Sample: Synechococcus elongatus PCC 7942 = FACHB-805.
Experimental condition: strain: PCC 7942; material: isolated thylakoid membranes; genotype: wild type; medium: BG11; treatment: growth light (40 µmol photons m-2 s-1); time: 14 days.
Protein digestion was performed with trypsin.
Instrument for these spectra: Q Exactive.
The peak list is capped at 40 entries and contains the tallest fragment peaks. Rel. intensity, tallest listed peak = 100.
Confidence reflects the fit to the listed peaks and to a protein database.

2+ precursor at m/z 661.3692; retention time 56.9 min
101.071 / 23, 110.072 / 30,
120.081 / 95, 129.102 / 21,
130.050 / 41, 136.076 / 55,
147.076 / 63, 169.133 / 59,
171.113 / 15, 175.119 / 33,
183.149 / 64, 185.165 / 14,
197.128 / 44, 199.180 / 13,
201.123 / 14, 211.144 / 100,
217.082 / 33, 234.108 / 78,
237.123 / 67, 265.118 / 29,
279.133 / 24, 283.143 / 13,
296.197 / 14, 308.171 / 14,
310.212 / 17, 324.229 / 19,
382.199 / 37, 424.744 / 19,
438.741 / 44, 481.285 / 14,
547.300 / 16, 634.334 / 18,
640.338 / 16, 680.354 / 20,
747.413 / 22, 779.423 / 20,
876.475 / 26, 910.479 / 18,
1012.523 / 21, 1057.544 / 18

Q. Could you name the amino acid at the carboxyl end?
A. Residue: glutamine (Q).

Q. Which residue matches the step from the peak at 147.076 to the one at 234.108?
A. Gap: 87.032 | Match: serine (S) | Residue mass: 87.032

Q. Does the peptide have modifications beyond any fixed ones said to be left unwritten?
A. Yes, report carbamidomethylation on C5.

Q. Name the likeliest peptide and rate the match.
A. LPVVC(cam)LHGLVSQ [almost certain]

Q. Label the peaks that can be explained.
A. 101.071 = immonium Q, 110.072 = immonium H, 130.050 = y(1)-NH3, 147.076 = y(1), 169.133 = int. PV-CO, 171.113 = int. GL, 183.149 = a(2), 197.128 = int. PV, 211.144 = b(2), 217.082 = y(2)-NH3, 234.108 = y(2), 296.197 = int. PVV, 308.171 = int. LHG, 310.212 = b(3), 438.741 = b(8)^2, 547.300 = y(10)-H2O^2, 640.338 = y(6), 876.475 = b(8), 1012.523 = y(9)

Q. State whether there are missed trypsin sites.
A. The peptide contains none.

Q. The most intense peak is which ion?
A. Ion b(2) is the peak at m/z 211.144: the first 2 residues (LP), charge 1+.